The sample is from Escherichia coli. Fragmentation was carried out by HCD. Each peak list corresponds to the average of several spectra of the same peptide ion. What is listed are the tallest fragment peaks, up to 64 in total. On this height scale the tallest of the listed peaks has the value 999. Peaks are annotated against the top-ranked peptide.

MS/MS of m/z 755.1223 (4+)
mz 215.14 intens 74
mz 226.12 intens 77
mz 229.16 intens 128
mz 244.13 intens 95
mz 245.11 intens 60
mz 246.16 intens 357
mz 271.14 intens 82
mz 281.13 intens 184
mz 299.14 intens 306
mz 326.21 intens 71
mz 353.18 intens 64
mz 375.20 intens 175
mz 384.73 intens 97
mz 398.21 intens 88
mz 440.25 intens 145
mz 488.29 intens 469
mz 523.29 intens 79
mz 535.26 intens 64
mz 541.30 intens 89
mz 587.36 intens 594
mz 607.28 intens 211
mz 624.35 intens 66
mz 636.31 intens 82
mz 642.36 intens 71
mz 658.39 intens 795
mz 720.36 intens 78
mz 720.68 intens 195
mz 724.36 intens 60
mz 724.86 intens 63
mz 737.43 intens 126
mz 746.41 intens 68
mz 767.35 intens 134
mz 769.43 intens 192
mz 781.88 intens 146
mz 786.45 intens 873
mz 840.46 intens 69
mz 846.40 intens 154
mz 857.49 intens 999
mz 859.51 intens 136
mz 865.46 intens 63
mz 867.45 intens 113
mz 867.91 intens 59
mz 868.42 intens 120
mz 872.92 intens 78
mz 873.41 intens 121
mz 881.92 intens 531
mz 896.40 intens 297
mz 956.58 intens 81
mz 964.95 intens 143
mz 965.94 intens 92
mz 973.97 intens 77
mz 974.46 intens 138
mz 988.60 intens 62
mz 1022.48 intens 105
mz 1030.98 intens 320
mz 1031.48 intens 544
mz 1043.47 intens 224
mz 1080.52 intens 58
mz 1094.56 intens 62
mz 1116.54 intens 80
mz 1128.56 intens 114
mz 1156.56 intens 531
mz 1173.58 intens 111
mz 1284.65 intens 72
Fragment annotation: 857.49 -> y8, 786.45 -> y7, 658.39 -> y6, 587.36 -> y5, 1031.48 -> b18 2+, 1156.56 -> b10, 881.92 -> b15 2+, 488.29 -> y4, 246.16 -> y2, 896.40 -> b8, 1043.47 -> b9, 769.43 -> y7-NH3, 375.20 -> y3, 846.40 -> b14 2+, 781.88 -> b13 2+, 964.95 -> b17-H2O 2+, 974.46 -> b17 2+ M+1, 767.35 -> b7, 873.41 -> b15-NH3 2+, 1128.56 -> a10, 1022.48 -> b18-H2O 2+, 384.73 -> y7-H2O 2+, 636.31 -> b6, 271.14 -> int AQA, 1116.54 -> b20 2+, 872.92 -> b15-H2O 2+, 973.97 -> b17 2+, 1284.65 -> b11, 840.46 -> y8-NH3, 535.26 -> b5, 724.86 -> b12 2+ M+1, 724.36 -> b12 2+
Peptide candidates:
1. GRASYTMEFLKYDEAPSN(deam)VAQAVIEAR - 99%
Modified residues: deamidation on N18 | Formula: C132H205N35O44S | Theoretical neutral mass: 3016.4600 Da | Bonds covered: 20 of 26 | Organism: Escherichia coli